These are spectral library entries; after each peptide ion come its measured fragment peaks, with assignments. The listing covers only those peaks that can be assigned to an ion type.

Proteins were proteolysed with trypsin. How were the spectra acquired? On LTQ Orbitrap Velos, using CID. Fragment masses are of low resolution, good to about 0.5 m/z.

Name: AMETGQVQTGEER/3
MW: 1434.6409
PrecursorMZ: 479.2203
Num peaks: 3
203.03 12 b2
591.31 17 y5
608.41 100 y11-H2O^2+
Certainty: 99%

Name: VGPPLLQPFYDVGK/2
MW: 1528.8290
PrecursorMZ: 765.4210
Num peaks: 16
464.36 2 b5
577.39 5 b6
687.56 100 y12^2+
705.44 12 b7
716.01 12 y13^2+
825.37 20 y7
826.56 12 y7 isotope
936.52 4 y8-NH3
953.50 6 y8
954.48 3 y8 isotope
1066.56 7 y9
1067.59 3 y9 isotope
1276.76 5 y11
1277.80 3 y11 isotope
1326.82 2 b12
1327.85 1 b12 isotope
Certainty: 99%